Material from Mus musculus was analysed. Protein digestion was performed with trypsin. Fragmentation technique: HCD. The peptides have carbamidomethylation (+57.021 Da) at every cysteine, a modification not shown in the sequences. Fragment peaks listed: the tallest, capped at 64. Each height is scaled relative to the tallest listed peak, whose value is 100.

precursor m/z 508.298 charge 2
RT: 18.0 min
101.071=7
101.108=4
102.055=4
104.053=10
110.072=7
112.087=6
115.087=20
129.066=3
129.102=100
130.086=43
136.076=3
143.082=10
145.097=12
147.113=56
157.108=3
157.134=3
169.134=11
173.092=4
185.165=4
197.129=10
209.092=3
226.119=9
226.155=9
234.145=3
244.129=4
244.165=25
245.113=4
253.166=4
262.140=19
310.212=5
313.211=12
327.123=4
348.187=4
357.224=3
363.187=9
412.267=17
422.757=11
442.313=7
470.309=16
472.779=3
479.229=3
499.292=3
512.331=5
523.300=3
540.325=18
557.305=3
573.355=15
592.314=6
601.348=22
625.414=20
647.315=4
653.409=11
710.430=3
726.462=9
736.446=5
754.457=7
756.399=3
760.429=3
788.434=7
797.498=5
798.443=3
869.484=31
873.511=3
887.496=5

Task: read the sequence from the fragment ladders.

The precursor m/z of 508.298 at charge 2+ translates to a neutral mass of 1014.581 Da.

Here is the y series, read from the C-terminus and starting from water plus a proton (19.018):
y1 147.113: +128.095 = K
y2 262.140: +115.027 = D
y3 363.187: +101.047 = T
y? 760.429: +397.242 = an unassigned stretch
y? 873.511: +113.082 = L/I
The whole peptide (MH+) lies 142.08 above the last y ion, matching perhaps A + A

Reading the b ions from the N-terminus, with a proton (1.007) as the start:
b2 143.082: +142.075 = perhaps A + A
b4 412.267: +269.185 = perhaps L/I + R (order unknown)
b5 540.325: +128.058 = Q
b6 653.409: +113.084 = L/I
b7 754.457: +101.048 = T
b8 869.484: +115.027 = D
Step from the final b ion to the whole peptide (MH+ - H2O): 128.09 = K

Across the two ladders, b 412.267 to the complement of y 760.429: 156.10 = R

Partial sequence: [142.075 Da]LRQLTDK. L is written for L/I.

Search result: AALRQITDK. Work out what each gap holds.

142.075: AA, 142.074 by calculation
Total: 1014.582 Da calculated, 1014.581 Da from the precursor.

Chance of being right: 99%
Ions assigned: 129.10 -> y1-H2O, 147.11 -> y1, 130.09 -> y1-NH3, 869.48 -> b8, 115.09 -> a2, 625.41 -> a6, 262.14 -> y2, 540.33 -> b5, 412.27 -> b4, 653.41 -> b6, 143.08 -> b2, 363.19 -> y3, 726.46 -> a7, 754.46 -> b7, 101.07 -> imm Q, 112.09 -> imm R-NH3, 512.33 -> a5, 736.45 -> b7-H2O, 244.13 -> y2-H2O, 245.11 -> y2-NH3, 101.11 -> imm K, 873.51 -> y7, 760.43 -> y6, 523.30 -> b5-NH3, 499.29 -> p-H2O^2, 472.78 -> y8^2